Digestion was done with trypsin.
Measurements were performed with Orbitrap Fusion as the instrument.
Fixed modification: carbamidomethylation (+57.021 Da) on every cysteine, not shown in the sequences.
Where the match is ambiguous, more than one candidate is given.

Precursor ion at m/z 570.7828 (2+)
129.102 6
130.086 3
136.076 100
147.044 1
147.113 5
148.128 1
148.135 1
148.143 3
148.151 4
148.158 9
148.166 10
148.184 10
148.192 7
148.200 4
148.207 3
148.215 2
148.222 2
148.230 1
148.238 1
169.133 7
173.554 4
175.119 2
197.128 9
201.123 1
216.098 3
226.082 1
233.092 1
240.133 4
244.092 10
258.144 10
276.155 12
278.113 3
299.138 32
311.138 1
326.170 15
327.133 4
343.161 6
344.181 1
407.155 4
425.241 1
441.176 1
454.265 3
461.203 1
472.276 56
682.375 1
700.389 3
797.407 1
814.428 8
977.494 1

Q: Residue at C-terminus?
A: K, lysine.

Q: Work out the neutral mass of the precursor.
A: It is 1139.551 Da, since (m/z − 1.00728) × 2 gives that value.

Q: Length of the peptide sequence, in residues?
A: 9 residues in total.

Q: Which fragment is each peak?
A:
147.11 → y_1
276.16 → y_2
472.28 → y_4
700.39 → y_6
814.43 → y_7
977.49 → y_8
327.13 → b_2
441.18 → b_3
129.10 → y_1-H2O
130.09 → y_1-NH3
258.14 → y_2-H2O
454.27 → y_4-H2O
682.38 → y_6-H2O
797.41 → y_7-NH3
299.14 → a_2
169.13 → internal-VP-CO
197.13 → internal-VP
216.10 → internal-NE-CO
226.08 → internal-NE-H2O
244.09 → internal-NE
278.11 → internal-YN
326.17 → internal-EVP
343.16 → internal-NEV
407.16 → internal-YNE
425.24 → internal-EVPV
136.08 → immonium Y

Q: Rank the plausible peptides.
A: YYNEVPVEK (99%)